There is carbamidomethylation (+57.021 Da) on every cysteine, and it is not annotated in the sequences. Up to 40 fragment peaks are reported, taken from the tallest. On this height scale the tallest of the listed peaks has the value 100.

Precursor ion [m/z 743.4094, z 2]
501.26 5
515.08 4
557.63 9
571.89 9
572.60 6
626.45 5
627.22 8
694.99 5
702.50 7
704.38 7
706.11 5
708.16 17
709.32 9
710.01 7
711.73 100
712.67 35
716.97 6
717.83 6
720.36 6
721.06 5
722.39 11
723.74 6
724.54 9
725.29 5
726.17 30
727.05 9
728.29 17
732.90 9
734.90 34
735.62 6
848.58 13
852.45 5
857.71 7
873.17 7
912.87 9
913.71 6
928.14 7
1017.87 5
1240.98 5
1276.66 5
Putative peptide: SM[Oxidation]TTHNVGALLVVK, 90%
Formula: C64H112N18O20S | Calculated mass: 1484.8021 Da | Precursor error: +1.4 ppm | Explained intensity: 4% | Cleavages seen: 2 of 13 | Residues the ladder does not order: S1-M2, T3-H5, N6-K14
Interpreted peaks:
501.26 5 unassigned
515.08 4 unassigned
557.63 9 unassigned
571.89 9 unassigned
572.60 6 unassigned
626.45 5 y12^2
627.22 8 unassigned
694.99 5 unassigned
702.50 7 unassigned
704.38 7 unassigned
706.11 5 unassigned
708.16 17 unassigned
709.32 9 unassigned
710.01 7 unassigned
711.73 100 unassigned
712.67 35 unassigned
716.97 6 unassigned
717.83 6 unassigned
720.36 6 unassigned
721.06 5 unassigned
722.39 11 unassigned
723.74 6 unassigned
724.54 9 unassigned
725.29 5 unassigned
726.17 30 unassigned
727.05 9 unassigned
728.29 17 unassigned
732.90 9 unassigned
734.90 34 unassigned
735.62 6 unassigned
848.58 13 unassigned
852.45 5 unassigned
857.71 7 unassigned
873.17 7 unassigned
912.87 9 y9
913.71 6 y9 M+1
928.14 7 unassigned
1017.87 5 unassigned
1240.98 5 unassigned
1276.66 5 unassigned

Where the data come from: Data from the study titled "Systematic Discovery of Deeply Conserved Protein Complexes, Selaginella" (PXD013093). Taxonomy: Selaginella moellendorffii. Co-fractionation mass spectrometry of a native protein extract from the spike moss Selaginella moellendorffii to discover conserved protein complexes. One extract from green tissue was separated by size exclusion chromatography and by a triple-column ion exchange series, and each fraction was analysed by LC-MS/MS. Sample conditions: run type: fraction series; material: green tissue; extract: native protein extract, size exclusion chromatography; fraction: SEC fraction 33. Peptides were produced with trypsin as the protease. Spectrometer: Orbitrap Fusion Lumos. The fragment scans are low resolution (about ±0.5 m/z).